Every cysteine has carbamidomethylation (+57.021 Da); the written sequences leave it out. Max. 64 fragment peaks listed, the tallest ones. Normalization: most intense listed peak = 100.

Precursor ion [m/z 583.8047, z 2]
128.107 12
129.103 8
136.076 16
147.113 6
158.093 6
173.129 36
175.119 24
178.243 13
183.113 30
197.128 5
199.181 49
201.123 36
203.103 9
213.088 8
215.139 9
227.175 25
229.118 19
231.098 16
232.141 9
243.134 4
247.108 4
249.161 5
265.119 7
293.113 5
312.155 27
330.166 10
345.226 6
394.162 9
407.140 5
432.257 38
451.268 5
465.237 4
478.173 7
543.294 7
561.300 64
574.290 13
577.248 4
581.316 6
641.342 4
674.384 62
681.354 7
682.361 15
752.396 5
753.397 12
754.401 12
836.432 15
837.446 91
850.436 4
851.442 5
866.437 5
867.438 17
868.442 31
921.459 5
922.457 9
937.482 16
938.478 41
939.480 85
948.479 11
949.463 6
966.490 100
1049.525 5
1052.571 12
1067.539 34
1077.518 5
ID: VTEYLESIGR, probability 0.99
PTMs: none
Mass error: -2.6 ppm
Intensity explained: 58%
Bonds covered: 9 of 9
Neutral mass: 1165.595 Da
Residues whose order the peaks leave open: none
Identified fragments:
mz,ion
966.490,y8
837.446,y7
561.300,y5
674.384,y6
432.257,y4
201.123,b2
173.129,a2
1067.539,y9
183.113,b2-H2O
312.155,b3-H2O
175.119,y1
136.076,imm(Y)
231.098,int(TE)
948.479,y8-H2O
330.166,b3
394.162,int(TEY)
232.141,y2
203.103,int(TE-CO)
215.139,int(LE-CO)
213.088,int(TE-H2O)
265.119,int(EY-CO)
543.294,y5-H2O
949.463,y8-NH3
158.093,y1-NH3
345.226,y3
1049.525,y9-H2O
293.113,int(EY)
243.134,int(LE)
Likely co-fragmented peptide: LLANATELYR (2+, m/z 582.33): b2 227.175, y3 451.268, y5 681.354, y6 752.396, y7 866.437, y8 937.482

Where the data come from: Sample from Moorella thermoacetica ATCC 39073. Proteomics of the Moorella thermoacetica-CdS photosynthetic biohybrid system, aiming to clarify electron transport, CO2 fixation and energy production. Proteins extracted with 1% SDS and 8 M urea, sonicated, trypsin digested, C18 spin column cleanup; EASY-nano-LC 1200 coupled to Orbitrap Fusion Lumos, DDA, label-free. Sample details: strain: ATCC 39073. Protein cleavage by trypsin. Instrument and fragmentation method: Orbitrap Fusion Lumos, HCD.